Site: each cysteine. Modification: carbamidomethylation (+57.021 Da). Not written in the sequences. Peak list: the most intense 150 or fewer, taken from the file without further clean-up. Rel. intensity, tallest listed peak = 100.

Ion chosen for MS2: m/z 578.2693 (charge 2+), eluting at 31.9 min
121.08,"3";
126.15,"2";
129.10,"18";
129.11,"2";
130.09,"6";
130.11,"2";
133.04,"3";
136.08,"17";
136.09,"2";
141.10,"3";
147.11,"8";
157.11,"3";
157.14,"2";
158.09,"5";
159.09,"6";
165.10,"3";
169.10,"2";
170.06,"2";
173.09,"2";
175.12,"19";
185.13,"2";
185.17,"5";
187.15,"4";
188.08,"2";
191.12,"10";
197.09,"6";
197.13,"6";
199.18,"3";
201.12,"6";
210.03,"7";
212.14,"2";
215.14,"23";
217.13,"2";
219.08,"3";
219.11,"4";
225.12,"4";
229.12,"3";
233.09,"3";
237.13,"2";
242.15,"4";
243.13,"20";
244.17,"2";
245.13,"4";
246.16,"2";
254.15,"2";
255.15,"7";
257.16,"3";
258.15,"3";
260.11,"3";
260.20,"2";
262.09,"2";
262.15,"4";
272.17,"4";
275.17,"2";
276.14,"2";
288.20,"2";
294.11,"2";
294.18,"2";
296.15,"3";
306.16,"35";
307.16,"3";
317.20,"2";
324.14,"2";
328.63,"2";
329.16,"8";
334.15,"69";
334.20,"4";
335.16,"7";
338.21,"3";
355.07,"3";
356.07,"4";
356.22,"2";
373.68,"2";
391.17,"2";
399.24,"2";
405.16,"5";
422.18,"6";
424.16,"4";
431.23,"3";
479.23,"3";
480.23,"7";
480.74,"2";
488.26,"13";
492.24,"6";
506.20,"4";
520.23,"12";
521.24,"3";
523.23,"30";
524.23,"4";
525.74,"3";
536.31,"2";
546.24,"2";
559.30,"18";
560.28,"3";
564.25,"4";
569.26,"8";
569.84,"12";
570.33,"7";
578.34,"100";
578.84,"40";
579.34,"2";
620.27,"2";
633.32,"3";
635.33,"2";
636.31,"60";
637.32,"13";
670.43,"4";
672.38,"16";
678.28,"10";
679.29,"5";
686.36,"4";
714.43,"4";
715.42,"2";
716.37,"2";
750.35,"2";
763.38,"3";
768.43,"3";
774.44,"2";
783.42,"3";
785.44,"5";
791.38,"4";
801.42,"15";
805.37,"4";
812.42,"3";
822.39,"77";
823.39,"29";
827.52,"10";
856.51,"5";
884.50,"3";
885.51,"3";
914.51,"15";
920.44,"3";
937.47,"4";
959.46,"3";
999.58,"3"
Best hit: VN[-17.0265]HWLTCSR (75%)
Measured neutral mass: 1154.524 Da
Peaks accounted for:
ion	m/z
y1	175.12
y2	262.15
y3	422.18
y4	523.23
y5	636.31
y6	822.39
y7	959.46
y7++	480.23
b2	197.09
b3	334.15
b4	520.23
b5	633.32
y1-H2O	157.11
y1-NH3	158.09
y2-NH3	245.13
y3-NH3	405.16
y4-NH3	506.20
y6-NH3	805.37
a2	169.10
a3	306.16
a4	492.24
parent-H2O++	569.26
int LT-CO	187.15
int LT-H2O	197.13
int LT	215.14
imm. R	129.11
imm. C(cam)	133.04
imm. W	159.09
a3 isotope	307.16
b3 isotope	335.16
y7++ isotope	480.74
b4 isotope	521.24
y4 isotope	524.23
y5 isotope	637.32
y6 isotope	823.39

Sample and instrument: Biological source: Homo sapiens. Conditions of this sample: strain: HEK293T; material: cells; genotype: overexpression of GFP-USF2; treatment: GFP-Trap pull-down (bait GFP-USF2); extract: GFP-Trap eluate. The digesting enzyme was trypsin. Fragmentation: HCD; instrument: Orbitrap Exploris 240.